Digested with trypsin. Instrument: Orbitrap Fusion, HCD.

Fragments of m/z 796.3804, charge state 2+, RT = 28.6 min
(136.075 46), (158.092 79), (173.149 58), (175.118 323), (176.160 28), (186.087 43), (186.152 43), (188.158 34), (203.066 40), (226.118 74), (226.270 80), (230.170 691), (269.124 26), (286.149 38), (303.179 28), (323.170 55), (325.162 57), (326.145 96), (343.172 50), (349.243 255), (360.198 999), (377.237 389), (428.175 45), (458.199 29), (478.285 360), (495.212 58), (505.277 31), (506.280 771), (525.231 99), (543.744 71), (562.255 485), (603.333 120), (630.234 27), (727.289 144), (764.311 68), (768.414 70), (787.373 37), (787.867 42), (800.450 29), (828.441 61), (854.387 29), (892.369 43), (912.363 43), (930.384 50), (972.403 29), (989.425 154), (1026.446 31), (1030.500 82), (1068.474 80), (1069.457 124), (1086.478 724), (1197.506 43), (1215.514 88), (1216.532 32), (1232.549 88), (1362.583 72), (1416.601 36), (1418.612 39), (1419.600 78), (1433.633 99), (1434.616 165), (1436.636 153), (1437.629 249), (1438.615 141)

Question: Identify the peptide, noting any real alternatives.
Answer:
* [TMT6plex]-FEPPQSDSDGQR	0.99

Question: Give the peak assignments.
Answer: 158.092 is y(1)-NH3, 175.118 is y(1), 186.087 is int. GQ, 203.066 is int. SD, 226.118 is int. PQ, 230.170 is intact tag, 286.149 is y(2)-NH3, 303.179 is y(2), 323.170 is int. PPQ, 343.172 is y(3)-NH3, 349.243 is a(1), 360.198 is y(3), 377.237 is b(1), 428.175 is int. PQSD, 458.199 is y(4)-NH3, 478.285 is a(2), 495.212 is y(9)^2, 506.280 is b(2), 525.231 is int. PPQSD, 543.744 is y(10)^2, 562.255 is y(5), 603.333 is b(3), 630.234 is int. PQSDSD, 764.311 is y(7), 787.373 is precursor-H2O^2, 787.867 is precursor-NH3^2, 800.450 is a(5), 828.441 is b(5), 892.369 is y(8), 972.403 is y(9)-NH3, 989.425 is y(9), 1030.500 is b(7), 1068.474 is y(10)-H2O, 1069.457 is y(10)-NH3, 1086.478 is y(10), 1197.506 is y(11)-H2O, 1215.514 is y(11), 1232.549 is b(9)